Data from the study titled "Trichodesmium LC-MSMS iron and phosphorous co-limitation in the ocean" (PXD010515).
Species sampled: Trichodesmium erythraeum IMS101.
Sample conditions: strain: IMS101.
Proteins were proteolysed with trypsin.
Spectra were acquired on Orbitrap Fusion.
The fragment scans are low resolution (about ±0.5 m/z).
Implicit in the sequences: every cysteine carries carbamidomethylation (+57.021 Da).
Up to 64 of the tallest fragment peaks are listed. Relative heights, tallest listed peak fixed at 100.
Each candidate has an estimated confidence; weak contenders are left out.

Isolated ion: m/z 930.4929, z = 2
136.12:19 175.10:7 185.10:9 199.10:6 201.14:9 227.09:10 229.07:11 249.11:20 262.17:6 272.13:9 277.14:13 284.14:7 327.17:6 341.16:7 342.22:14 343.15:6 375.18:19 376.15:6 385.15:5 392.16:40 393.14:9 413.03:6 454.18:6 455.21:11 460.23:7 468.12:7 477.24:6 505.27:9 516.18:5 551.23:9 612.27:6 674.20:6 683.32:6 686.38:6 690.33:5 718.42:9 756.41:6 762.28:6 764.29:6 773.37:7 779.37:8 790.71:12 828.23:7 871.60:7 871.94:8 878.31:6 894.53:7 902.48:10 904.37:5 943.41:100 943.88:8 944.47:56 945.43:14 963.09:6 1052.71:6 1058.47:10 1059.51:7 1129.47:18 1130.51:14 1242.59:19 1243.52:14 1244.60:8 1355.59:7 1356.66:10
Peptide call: YIDILLADPENLDSLR
Assignment confidence: very high
Mods: none
Precursor mass error: +1.9 ppm
Bond coverage: 9 of 15
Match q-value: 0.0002
From protein: ORC1/DEAH AAA+ ATPase domain-containing protein (Tery_1783, Q114N2)
Protein positions: 484-499
Neutral mass: 1858.971 Da
Order taken from the database: Y1-I2, P9-D13, S14-L15
Peak assignments: 175.10: y1, 249.11: a2, 277.14: b2, 375.18: y3, 376.15: y3 isotope, 392.16: b3, 393.14: b3 isotope, 477.24: a4, 505.27: b4, 943.41: y8, 1058.47: y9, 1059.51: y9 isotope, 1129.47: y10, 1130.51: y10 isotope, 1242.59: y11, 1243.52: y11 isotope, 1355.59: y12